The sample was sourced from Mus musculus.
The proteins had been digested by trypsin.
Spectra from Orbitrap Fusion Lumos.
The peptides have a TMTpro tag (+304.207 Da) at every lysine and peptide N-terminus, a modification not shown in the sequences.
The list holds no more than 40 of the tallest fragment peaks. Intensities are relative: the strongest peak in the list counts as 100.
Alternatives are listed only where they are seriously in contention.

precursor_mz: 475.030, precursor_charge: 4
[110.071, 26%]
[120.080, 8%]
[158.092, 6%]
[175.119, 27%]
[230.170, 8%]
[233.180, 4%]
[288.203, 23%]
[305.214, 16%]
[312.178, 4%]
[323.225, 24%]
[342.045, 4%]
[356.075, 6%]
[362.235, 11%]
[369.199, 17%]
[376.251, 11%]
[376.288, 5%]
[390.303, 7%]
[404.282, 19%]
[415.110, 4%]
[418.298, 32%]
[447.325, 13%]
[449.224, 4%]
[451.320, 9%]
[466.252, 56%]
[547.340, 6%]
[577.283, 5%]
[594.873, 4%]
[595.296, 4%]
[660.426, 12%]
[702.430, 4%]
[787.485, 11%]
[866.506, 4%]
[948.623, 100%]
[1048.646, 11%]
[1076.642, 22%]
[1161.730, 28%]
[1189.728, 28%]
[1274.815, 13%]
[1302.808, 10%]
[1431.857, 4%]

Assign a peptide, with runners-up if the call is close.
1) YLERPLLLEPGHR	0.98

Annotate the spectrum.
466.252 [y4] | 1189.728 [b7] | 1161.730 [a7] | 175.119 [y1] | 110.071 [Imm-H] | 1076.642 [b6] | 369.199 [y3] | 305.214 [whole tag] | 1274.815 [a8] | 1048.646 [a6] | 1302.808 [b8] | 158.092 [y1-NH3] | 577.283 [y5-H2O] | 1431.857 [b9] | 449.224 [y4-NH3] | 312.178 [y2] | 595.296 [y5] | 866.506 [b4]

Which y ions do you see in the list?
y1, y2, y3, y4 and y5.